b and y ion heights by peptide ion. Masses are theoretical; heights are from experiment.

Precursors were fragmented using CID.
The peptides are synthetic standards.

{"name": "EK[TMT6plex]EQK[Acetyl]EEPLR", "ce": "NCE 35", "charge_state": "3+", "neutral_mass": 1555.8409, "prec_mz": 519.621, "moz": [175.119, 193.132, 257.653, 288.203, 308.679, 322.174, 372.708, 385.256, 407.227, 457.761, 471.256, 487.308, 514.298, 522.282, 535.777, 586.803, 616.350, 635.330, 643.341, 691.872, 714.406, 744.409, 813.446, 941.505], "rel_int": [10, 3, 3, 2, 2, 1, 7, 70, 33, 19, 31, 25, 23, 1, 5, 12, 20, 3, 100, 4, 1, 24, 24, 1], "annotation": ["y1", "y3^2+", "y4^2+", "y2", "b3^2+", "y5^2+", "b4^2+", "y3", "y6^2+", "b5^2+", "y7^2+", "b2", "y4", "b6^2+", "y8^2+", "b7^2+", "b3", "b8^2+", "y5", "b9^2+", "y9^2+", "b4", "y6", "y7"]}

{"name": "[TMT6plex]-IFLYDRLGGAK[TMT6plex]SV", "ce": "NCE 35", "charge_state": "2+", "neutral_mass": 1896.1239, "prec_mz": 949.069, "moz": [343.254, 374.232, 490.323, 508.824, 519.303, 562.376, 566.338, 575.845, 603.407, 604.355, 633.413, 668.385, 690.435, 704.411, 747.456, 766.470, 777.946, 847.014, 860.540, 881.497, 890.530, 1016.641, 1037.598, 1131.668, 1150.682, 1207.704, 1264.725, 1294.732, 1335.762, 1407.816, 1554.884], "rel_int": [16, 1, 17, 31, 1, 6, 3, 3, 16, 9, 5, 3, 9, 13, 14, 10, 8, 46, 29, 100, 54, 70, 6, 8, 3, 4, 3, 12, 3, 9, 18], "annotation": ["b1", "y6^2+", "b2", "y8^2+", "b6^2+", "y3", "y9^2+", "b7^2+", "b3", "b8^2+", "y4", "b10^2+", "y5", "y11^2+", "y6", "b4", "y12^2+", "b11^2+", "y7", "b5", "b12^2+", "y8", "b6", "y9", "b7", "b8", "b9", "y10", "b10", "y11", "y12"]}

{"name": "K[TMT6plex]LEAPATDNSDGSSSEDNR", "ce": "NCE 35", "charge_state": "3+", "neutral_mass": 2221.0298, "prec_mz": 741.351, "moz": [289.162, 300.700, 336.218, 384.744, 404.189, 420.263, 426.178, 470.787, 471.349, 483.692, 527.208, 528.300, 533.231, 584.229, 585.322, 600.392, 620.263, 628.838, 641.743, 671.429, 686.351, 692.266, 707.295, 714.862, 727.785, 758.378, 768.482, 776.311, 794.328, 801.894, 811.830, 839.519, 851.349, 909.931, 940.567, 966.376, 967.445, 1024.466, 1053.408, 1055.593, 1167.451, 1169.636, 1282.478, 1383.526], "rel_int": [11, 1, 3, 10, 16, 4, 3, 14, 9, 1, 3, 19, 16, 9, 36, 14, 31, 30, 7, 70, 23, 7, 89, 100, 37, 24, 39, 71, 10, 7, 3, 17, 17, 23, 7, 16, 21, 3, 9, 10, 4, 3, 4, 4], "annotation": ["y2", "b3^2+", "b4^2+", "b5^2+", "y3", "b6^2+", "y8^2+", "b7^2+", "b2", "y9^2+", "y10^2+", "b8^2+", "y4", "y11^2+", "b9^2+", "b3", "y5", "b10^2+", "y12^2+", "b4", "b11^2+", "y13^2+", "y6", "b12^2+", "y14^2+", "b13^2+", "b5", "y15^2+", "y7", "b14^2+", "y16^2+", "b6", "y8", "b16^2+", "b7", "y9", "b17^2+", "b18^2+", "y10", "b8", "y11", "b9", "y12", "y13"]}

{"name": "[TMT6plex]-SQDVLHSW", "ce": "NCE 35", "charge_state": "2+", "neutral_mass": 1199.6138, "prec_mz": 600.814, "moz": [205.097, 292.129, 429.188, 442.717, 445.261, 455.253, 498.769, 542.272, 560.288, 641.341, 659.356, 756.367, 772.440, 909.499, 996.531], "rel_int": [2, 8, 16, 1, 1, 78, 100, 7, 33, 15, 21, 1, 83, 14, 1], "annotation": ["y1", "y2", "y3", "y7^2+", "b2", "b6^2+", "b7^2+", "y4", "b3", "y5", "b4", "y6", "b5", "b6", "b7"]}

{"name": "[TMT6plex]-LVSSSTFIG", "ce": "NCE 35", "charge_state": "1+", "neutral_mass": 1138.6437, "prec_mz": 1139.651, "moz": [343.254, 442.323, 529.355, 616.387, 703.419, 804.466, 951.535, 1064.619], "rel_int": [3, 9, 6, 6, 11, 23, 61, 100], "annotation": ["b1", "b2", "b3", "b4", "b5", "b6", "b7", "b8"]}

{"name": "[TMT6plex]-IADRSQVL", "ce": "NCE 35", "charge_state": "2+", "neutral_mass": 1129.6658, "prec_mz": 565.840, "moz": [231.170, 343.254, 359.229, 386.729, 394.717, 414.291, 450.759, 500.293, 529.318, 602.362, 685.419, 717.389, 772.451, 788.426, 900.510, 999.578], "rel_int": [8, 50, 1, 19, 3, 15, 80, 53, 100, 85, 5, 9, 4, 56, 8, 2], "annotation": ["y2", "b1", "y3", "b5^2+", "y7^2+", "b2", "b6^2+", "b7^2+", "b3", "y5", "b4", "y6", "b5", "y7", "b6", "b7"]}

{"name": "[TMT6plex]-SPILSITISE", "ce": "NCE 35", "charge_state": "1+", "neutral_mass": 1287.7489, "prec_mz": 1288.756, "moz": [414.255, 527.339, 562.308, 640.423, 727.455, 762.424, 840.539, 941.587, 972.561, 1054.671, 1141.703], "rel_int": [1, 10, 2, 18, 27, 2, 33, 45, 6, 34, 100], "annotation": ["b2", "b3", "y5", "b4", "b5", "y7", "b6", "b7", "y9", "b8", "b9"]}